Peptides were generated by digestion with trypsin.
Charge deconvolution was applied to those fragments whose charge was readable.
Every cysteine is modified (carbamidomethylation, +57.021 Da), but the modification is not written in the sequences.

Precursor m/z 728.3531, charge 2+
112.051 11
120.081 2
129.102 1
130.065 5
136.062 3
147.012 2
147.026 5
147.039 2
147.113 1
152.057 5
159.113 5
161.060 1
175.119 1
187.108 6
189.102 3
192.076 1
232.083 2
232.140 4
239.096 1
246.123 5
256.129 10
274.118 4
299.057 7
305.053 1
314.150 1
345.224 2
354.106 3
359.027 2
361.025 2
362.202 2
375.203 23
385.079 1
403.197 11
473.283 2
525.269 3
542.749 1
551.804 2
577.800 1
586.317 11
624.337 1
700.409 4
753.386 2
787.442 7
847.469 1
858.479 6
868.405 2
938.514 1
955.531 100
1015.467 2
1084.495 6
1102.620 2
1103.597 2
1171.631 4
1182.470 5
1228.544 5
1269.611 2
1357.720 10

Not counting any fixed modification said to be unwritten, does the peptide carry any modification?
Yes. The peptide carries the following: phosphorylation on S3.

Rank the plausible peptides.
SVS(+79.97)FPASLNQIGR
Certainty: near certain

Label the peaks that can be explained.
mz,ion
175.119,y1
232.140,y2
345.224,y3
473.283,y4
700.409,y6
787.442,y7
858.479,y8
955.531,y9
551.804,y10²⁺
187.108,b2
354.106,b3
938.514,y9-NH3
1171.631,y11-H3PO4
586.317,y11-H3PO4²⁺
256.129,b3-H3PO4
403.197,b4-H3PO4
159.113,a2
120.081,immonium F

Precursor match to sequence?
With a calculated m/z of 728.3532, the error comes to -0.2 ppm.

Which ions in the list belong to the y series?
y1, y2, y3, y4, y6, y7, y8, y9 and y10.